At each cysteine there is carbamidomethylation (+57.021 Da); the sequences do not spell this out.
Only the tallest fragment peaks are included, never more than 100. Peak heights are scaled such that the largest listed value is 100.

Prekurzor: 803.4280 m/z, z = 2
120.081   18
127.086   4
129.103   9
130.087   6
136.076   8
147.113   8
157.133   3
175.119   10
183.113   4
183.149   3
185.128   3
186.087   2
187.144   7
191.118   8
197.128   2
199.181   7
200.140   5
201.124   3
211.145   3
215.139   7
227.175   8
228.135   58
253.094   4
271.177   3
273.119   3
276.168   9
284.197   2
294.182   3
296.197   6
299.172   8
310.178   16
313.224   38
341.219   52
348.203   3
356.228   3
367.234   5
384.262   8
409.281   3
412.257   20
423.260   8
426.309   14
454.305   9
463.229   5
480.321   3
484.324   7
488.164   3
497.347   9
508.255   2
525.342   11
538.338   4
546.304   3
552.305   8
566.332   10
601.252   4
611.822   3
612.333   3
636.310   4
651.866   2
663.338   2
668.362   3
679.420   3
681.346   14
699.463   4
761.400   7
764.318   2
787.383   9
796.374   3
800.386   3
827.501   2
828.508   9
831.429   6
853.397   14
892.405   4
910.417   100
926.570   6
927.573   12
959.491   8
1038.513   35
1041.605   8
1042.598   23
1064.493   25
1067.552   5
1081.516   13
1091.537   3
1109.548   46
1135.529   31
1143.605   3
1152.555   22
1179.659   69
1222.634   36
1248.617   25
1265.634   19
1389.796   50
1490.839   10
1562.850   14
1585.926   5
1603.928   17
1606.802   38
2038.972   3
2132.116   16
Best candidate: GGLILAK[Carbamyl]GGDEELYK (90%)
Modifications: carbamylation on K7 | Molecular formula: C71H116N18O24 | Monoisotopic mass: 1604.8410 Da | Explained intensity: 44% | Observed mass: 1604.841 Da | Stretches of unproven order: G1-L3
Annotated peaks: 147.11 is y1, 310.18 is y2, 423.26 is y3, 552.31 is y4, 681.35 is y5, 796.37 is y6, 853.40 is y7, 910.42 is y8, 1081.52 is y9, 1152.56 is y10, 1265.63 is y11, 228.14 is b3, 341.22 is b4, 454.31 is b5, 525.34 is b6, 129.10 is y1-H2O, 130.09 is y1-NH3, 663.34 is y5-H2O, 892.41 is y8-H2O, 1064.49 is y9-NH3, 1135.53 is y10-NH3, 1248.62 is y11-NH3, 679.42 is b7-NH3, 200.14 is a3, 313.22 is a4, 426.31 is a5, 497.35 is a6, 284.20 is internal GLI, 356.23 is internal LAK[Carbamyl], 136.08 is Y immonium

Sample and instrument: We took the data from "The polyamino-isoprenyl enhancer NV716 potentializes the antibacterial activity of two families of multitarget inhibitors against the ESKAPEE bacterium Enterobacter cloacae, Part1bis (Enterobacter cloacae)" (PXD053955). Sample origin: Enterobacter cloacae. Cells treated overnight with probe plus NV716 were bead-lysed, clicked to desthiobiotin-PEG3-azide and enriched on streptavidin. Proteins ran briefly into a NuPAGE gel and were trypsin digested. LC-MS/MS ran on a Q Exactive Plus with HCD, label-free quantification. Sample details: strain: ATCC 23355; material: cell lysate; extract: streptavidin enrichment of click-labelled proteins. Proteolysis was carried out with trypsin. Measured on Q Exactive Plus. Processing: isotope clusters collapsed and converted to charge 1; other peaks left as measured.